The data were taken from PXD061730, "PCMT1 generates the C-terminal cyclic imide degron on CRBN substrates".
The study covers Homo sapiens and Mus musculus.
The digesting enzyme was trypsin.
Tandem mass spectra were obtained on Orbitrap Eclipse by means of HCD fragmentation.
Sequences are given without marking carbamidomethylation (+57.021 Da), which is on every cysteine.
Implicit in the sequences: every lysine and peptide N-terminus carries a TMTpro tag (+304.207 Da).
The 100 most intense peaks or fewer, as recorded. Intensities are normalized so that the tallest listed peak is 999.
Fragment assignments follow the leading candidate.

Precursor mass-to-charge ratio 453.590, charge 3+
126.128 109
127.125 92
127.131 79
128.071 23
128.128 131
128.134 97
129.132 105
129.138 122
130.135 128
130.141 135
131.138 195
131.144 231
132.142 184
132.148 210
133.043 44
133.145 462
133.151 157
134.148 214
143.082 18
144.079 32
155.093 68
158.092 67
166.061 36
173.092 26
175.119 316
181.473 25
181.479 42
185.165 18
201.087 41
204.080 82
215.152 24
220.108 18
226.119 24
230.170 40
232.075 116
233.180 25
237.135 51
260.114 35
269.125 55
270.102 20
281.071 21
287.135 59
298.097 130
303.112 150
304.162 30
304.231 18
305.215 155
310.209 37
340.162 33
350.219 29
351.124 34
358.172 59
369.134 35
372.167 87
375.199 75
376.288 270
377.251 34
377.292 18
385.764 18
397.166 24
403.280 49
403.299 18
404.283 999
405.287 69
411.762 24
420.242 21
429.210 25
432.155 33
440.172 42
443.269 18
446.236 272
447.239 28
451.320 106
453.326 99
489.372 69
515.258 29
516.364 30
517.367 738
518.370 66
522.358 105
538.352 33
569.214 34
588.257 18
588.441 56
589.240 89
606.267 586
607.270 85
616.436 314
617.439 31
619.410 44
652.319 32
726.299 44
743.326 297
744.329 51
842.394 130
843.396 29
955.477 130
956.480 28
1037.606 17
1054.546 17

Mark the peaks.
126.128: tag reporter, 127.125: tag reporter, 127.131: tag reporter, 128.128: tag reporter, 128.134: tag reporter, 129.132: tag reporter, 129.138: tag reporter, 130.135: tag reporter, 130.141: tag reporter, 131.138: tag reporter, 131.144: tag reporter, 132.142: tag reporter, 132.148: tag reporter, 133.043: imm(C(cam)), 133.145: tag reporter, 133.151: tag reporter, 134.148: tag reporter, 143.082: internal AA, 158.092: y1-NH3, 173.092: internal AE-CO, 175.119: y1, 201.087: internal AE, 204.080: internal CA-CO, 232.075: internal CA, 237.135: internal VH, 270.102: internal HC-CO, 287.135: y2-NH3, 298.097: internal HC, 303.112: internal CAA, 304.162: y2, 305.215: cleaved tag, 350.219: internal IVH, 358.172: y3-NH3, 369.134: internal HCA, 372.167: y6 2+, 375.199: y3, 376.288: a1, 377.251: b4 2+, 377.292: a1 isotope, 397.166: internal VHC, 404.283: b1, 405.287: b1 isotope, 429.210: y4-NH3, 432.155: internal CAAE, 440.172: internal HCAA, 446.236: y4, 447.239: y4 isotope, 489.372: a2, 517.367: b2, 518.370: b2 isotope, 588.257: y5-H2O, 588.441: a3, 589.240: y5-NH3, 606.267: y5, 607.270: y5 isotope, 616.436: b3, 617.439: b3 isotope, 726.299: y6-NH3, 743.326: y6, 744.329: y6 isotope, 842.394: y7, 843.396: y7 isotope, 955.477: y8, 956.480: y8 isotope

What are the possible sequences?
{"VIVHCAAER": "99%"}

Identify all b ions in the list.
b1, b2, b3 and b4.

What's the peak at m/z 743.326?
m/z 743.326 corresponds to y6, i.e. the last 6 residues (HCAAER), charge 1+.